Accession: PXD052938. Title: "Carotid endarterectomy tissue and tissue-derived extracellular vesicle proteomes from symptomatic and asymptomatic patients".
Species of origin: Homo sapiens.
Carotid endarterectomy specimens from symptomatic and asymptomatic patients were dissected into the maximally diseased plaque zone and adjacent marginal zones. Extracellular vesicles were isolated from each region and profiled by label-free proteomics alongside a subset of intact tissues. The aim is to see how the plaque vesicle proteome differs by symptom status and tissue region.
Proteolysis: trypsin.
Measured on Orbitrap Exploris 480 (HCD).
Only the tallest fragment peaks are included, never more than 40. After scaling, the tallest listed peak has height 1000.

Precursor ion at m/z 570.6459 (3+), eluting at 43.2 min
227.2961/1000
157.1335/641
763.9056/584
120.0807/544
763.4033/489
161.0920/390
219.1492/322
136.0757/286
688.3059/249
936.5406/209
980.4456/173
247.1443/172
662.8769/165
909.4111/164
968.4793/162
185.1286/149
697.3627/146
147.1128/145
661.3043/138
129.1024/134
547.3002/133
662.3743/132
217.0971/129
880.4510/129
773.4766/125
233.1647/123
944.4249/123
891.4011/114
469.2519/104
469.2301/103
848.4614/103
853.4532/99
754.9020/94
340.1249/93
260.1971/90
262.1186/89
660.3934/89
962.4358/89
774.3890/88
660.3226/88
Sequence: ALSDHHIYLEGTLLK
Assignment confidence: confident
Alternative assignments: none found
Mods: none; Bond coverage: 8 of 14; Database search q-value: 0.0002; Protein match: Fructose-bisphosphate aldolase A (ALDOA, P04075); Position in protein: 216-230; Protein's organism: Homo sapiens; Order taken from the database: A1-L2, S3-D4, E10-L13
Peak labels: 157.1335 (a2), 763.9056 (y13++ M+1), 763.4033 (y13++), 136.0757 (imm Y), 936.5406 (y8), 662.8769 (y11++ M+1), 185.1286 (b2), 147.1128 (y1), 661.3043 (b6), 129.1024 (y1-H2O), 662.3743 (y11++), 773.4766 (y7), 469.2301 (b8++), 340.1249 (SDH internal), 260.1971 (y2), 660.3934 (y6), 774.3890 (b7), 660.3226 (b12-H2O++)